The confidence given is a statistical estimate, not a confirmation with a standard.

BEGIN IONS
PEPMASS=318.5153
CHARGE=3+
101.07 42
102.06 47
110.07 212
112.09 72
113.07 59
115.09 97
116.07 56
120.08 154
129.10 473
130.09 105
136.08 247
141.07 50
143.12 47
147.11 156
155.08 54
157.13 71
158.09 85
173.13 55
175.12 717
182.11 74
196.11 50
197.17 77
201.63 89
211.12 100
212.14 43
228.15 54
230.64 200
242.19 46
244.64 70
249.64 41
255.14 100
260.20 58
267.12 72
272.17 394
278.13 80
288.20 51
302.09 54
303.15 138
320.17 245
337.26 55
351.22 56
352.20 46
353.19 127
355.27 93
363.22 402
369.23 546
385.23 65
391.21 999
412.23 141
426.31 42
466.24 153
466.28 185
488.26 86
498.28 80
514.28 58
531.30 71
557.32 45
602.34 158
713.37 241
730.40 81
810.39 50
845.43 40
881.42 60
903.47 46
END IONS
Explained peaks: [(391.21, "b3"), (175.12, "y1"), (369.23, "y3"), (363.22, "a3"), (272.17, "y2"), (136.08, "imm. Y"), (320.17, "b2"), (466.28, "y4"), (303.15, "b2-17"), (255.14, "y2-17"), (488.26, "b4"), (158.09, "y1-17"), (112.09, "imm. R-17"), (244.64, "b4^2"), (351.22, "y3-18"), (228.15, "internal-RA"), (196.11, "b3^2"), (352.20, "y3-17")]
Top hit: YRAPPPPR [high]
Molecular formula: C44H68N14O10; Precursor error: -0.2 ppm; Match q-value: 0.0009; Protein's organism: Mus musculus; Observed mass: 952.524 Da; Residues whose order the peaks leave open: Y1-R2

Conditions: The biological source of the sample is Mus musculus. Protein cleavage by trypsin. For these measurements the instrument was Q Exactive HF. Note that fragments of known charge are reported as if singly charged.